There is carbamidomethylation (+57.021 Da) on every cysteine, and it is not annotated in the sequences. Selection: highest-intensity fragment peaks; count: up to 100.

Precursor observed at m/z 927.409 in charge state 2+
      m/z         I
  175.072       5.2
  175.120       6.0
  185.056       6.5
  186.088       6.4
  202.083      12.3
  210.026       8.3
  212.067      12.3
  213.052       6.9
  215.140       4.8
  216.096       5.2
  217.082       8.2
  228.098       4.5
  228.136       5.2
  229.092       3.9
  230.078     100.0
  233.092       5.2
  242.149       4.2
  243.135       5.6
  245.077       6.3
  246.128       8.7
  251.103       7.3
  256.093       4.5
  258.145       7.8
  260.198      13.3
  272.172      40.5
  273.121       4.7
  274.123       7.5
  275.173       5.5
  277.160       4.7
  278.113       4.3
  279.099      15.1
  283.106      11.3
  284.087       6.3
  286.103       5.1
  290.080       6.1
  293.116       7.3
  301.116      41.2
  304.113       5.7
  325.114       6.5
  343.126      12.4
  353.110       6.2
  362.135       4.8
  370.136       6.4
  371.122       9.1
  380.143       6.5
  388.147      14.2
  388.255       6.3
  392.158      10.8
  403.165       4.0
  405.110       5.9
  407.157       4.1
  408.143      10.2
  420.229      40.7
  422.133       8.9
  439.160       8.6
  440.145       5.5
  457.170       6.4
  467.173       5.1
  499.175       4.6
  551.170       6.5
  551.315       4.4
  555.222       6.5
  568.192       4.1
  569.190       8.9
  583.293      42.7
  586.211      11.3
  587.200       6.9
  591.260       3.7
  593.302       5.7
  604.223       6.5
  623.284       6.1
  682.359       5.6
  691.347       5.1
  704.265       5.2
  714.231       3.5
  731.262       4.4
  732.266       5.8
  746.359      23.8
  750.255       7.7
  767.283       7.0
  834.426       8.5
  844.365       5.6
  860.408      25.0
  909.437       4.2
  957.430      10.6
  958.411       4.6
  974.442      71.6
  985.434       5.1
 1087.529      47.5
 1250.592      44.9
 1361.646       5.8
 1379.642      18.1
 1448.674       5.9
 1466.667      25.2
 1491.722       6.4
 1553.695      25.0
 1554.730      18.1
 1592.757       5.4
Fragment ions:
- 175.072: int SS
- 186.088: int NA
- 202.083: a2
- 212.067: b2-H2O
- 213.052: b2-NH3
- 217.082: int SE
- 228.136: int IN
- 229.092: int NN
- 230.078: b2
- 246.128: int CI-CO
- 260.198: y2
- 273.121: a3
- 274.123: int CI
- 278.113: int NY
- 283.106: b3-H2O
- 284.087: b3-NH3
- 286.103: int SSE-H2O
- 293.116: int EY
- 301.116: b3
- 304.113: int SSE
- 362.135: int SEY-H2O
- 370.136: b4-H2O
- 371.122: b4-NH3
- 380.143: int SEY
- 388.147: b4
- 392.158: int NNY
- 420.229: y3
- 457.170: b5-H2O
- 555.222: int NNYY
- 583.293: y4
- 586.211: b6-H2O
- 587.200: b6-NH3
- 604.223: b6
- 746.359: y5
- 750.255: b7-NH3
- 767.283: b7
- 860.408: y6
- 974.442: y7
- 1087.529: y8
- 1250.592: y9
- 1379.642: y10
- 1466.667: y11
- 1553.695: y12
Rank 1: DNASSEYINNYYCIK (high, 99%)
PTMs: only the fixed ones
Monoisotopic mass: 1852.7938 Da
Matched intensity: 66%
Bond coverage: 12 of 14
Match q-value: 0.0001

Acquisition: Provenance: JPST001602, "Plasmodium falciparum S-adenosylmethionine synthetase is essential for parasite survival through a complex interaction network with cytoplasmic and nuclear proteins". Protein digestion was performed with trypsin. Fragmentation | HCD.